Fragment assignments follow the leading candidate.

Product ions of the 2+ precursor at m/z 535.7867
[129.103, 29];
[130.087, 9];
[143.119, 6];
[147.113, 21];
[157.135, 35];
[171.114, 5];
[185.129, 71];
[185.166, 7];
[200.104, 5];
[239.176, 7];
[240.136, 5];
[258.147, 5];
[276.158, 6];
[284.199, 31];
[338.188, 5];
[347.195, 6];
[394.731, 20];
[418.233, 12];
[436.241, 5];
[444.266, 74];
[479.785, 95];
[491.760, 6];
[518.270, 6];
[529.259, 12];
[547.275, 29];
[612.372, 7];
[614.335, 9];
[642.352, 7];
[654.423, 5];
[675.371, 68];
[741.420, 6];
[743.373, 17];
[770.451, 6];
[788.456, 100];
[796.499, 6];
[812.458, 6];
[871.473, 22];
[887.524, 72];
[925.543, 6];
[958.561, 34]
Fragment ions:
y4: 614.335
y5: 743.373
y6: 871.473
y6^2: 436.241
b2: 200.104
y7-NH3^2: 491.760
Best candidate: AQKEYYLR
Posterior probability: 90%
Mods: none
Calculated mass: 1069.5556 Da
Mass error: +3.0 ppm
Intensity explained: 7%
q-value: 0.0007
Organism: Acididesulfobacillus acetoxydans
Neutral mass: 1069.559 Da
Residues whose order the peaks leave open: A1-Q2, Y5-R8
Likely also present: IAVLKEAAEK, charge 2, m/z 536.33; its peaks: y1 147.113, b2 185.129, y2 276.158, b3 284.199, y3 347.195, y4 418.233, y5 547.275, b6 654.423, y6 675.371, y7 788.456, b8 796.499, y8 887.524, b9 925.543, y9 958.561

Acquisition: The sample under study is from Acididesulfobacillus acetoxydans. Conditions of this sample: strain: DSM 29876; material: cells; medium: anoxic basal medium with glycerol and yeast extract; time: mid-exponential phase; treatment: sulfate as electron acceptor (20 mM sulfate). Digestion was done with trypsin. Precursors were fragmented using HCD; instrument: Orbitrap Exploris 480.